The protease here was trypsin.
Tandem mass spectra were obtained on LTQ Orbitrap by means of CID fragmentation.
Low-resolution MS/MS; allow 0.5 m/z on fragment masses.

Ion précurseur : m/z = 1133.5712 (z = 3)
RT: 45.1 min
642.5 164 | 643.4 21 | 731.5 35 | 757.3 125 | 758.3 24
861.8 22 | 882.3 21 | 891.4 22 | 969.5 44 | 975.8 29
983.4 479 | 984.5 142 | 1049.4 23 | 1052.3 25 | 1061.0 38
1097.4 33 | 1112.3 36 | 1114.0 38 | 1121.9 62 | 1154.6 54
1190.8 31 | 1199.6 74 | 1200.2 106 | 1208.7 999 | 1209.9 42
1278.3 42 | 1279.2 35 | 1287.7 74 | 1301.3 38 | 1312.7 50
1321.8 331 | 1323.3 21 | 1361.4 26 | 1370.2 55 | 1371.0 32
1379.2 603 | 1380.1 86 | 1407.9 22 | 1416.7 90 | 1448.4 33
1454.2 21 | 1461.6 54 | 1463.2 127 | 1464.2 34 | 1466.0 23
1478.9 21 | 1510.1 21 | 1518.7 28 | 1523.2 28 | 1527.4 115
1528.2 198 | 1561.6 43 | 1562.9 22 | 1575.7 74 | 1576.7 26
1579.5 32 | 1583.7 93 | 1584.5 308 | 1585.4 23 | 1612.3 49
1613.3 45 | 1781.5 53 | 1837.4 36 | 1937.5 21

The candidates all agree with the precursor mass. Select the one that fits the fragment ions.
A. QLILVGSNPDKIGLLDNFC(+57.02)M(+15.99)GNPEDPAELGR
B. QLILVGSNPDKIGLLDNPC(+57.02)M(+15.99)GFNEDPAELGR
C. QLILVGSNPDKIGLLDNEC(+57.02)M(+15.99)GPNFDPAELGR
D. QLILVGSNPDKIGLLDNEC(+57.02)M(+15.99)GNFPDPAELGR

Select A (QLILVGSNPDKIGLLDNFC(+57.02)M(+15.99)GNPEDPAELGR). Matches (b and y ions) = 28 for A, 20 for B, 21 for C and 21 for D.

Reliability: good
Peaks accounted for: 642.5 is y6; 643.4 is y6 isotope; 731.5 is y13++; 757.3 is y7; 758.3 is y7 isotope; 861.8 is y15++; 969.5 is b18++; 975.8 is y17++; 983.4 is y9; 984.5 is y9 isotope; 1061.0 is y19++; 1097.4 is y10; 1154.6 is y11; 1208.7 is b22++; 1287.7 is y23++; 1321.8 is b24++; 1379.2 is b25++; 1416.7 is y26++; 1461.6 is y13; 1463.2 is b27++; 1528.2 is b28++; 1579.5 is y29++; 1584.5 is b29++